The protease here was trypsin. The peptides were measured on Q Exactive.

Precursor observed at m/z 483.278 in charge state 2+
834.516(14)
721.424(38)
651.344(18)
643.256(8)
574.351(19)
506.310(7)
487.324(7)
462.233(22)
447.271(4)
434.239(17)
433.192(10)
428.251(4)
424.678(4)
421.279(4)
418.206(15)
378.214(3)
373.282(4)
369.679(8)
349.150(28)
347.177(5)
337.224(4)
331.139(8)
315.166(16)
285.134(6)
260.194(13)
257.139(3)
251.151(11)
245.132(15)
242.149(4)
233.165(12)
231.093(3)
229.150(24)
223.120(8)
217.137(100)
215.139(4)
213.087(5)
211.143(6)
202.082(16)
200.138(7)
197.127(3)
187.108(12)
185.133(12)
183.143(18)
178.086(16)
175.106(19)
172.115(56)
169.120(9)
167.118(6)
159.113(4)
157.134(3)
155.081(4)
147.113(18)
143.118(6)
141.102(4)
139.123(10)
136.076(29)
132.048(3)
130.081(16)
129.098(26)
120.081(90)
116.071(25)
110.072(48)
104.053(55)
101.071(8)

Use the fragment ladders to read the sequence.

Precursor neutral mass is 964.541 Da (m/z 483.278, charge state 2+).

y series (read from the C-terminus; start 19.018, water plus a proton):
y1 147.113: +128.095 = K
y2 260.194: +113.081 = L/I
y3 373.282: +113.088 = L/I
y4 487.324: +114.042 = N
y5 574.351: +87.027 = S
y6 721.424: +147.073 = F
y7 834.516: +113.092 = L/I
From the last y ion to the intact peptide (MH+): 131.03 = M

Peptide: MLFSNLIK | calculated mass: 964.542 Da. The mass differences alone cannot distinguish L from I.

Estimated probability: 0.99
Matched peaks:
imm M 104.053
imm F 120.081
y1 147.113
a2 217.137
b2 245.132
y2 260.194
internal SNL 315.166
internal FSN-H2O 331.139
internal FSN 349.150
y3 373.282
internal SNLI 428.251
internal LFSN 462.233
y4 487.324
y5 574.351
y6 721.424
y7 834.516